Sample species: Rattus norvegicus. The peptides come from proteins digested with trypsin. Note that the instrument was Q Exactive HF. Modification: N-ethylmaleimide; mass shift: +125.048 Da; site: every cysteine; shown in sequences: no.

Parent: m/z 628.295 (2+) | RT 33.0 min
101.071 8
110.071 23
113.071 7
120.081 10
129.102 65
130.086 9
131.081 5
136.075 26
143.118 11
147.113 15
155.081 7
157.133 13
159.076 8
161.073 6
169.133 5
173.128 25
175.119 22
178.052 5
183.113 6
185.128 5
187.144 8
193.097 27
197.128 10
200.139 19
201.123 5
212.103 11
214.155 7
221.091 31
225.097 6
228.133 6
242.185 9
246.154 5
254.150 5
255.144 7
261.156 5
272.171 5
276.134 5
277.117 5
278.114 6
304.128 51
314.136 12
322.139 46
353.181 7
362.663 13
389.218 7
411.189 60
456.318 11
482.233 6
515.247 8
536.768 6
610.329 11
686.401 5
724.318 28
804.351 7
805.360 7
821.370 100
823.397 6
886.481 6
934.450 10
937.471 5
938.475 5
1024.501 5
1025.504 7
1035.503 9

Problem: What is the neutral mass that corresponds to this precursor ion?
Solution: 1254.575 Da; that is (m/z − 1.00728) times 2.

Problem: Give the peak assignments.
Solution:
821.370 → y6
411.189 → y6 2+
304.128 → b3-H2O
322.139 → b3
221.091 → b2
724.318 → y5
193.097 → a2
136.075 → immonium Y
110.071 → immonium H
175.119 → y1
362.663 → y5 2+
934.450 → y7
1035.503 → y8
804.351 → y6-NH3

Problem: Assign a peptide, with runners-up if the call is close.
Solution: GYTLPPHCSR
Match confidence: 0.90
Alternative assignments: none

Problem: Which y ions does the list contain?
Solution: y1, y5, y6, y7 and y8.

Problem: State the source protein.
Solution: Creatine kinase M-type (Ckm, P00564), residues 139 to 148.

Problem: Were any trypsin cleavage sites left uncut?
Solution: None.

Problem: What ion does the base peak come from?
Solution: The ion y6 accounts for m/z 821.370: the last 6 residues (PPHCSR), charge 1+.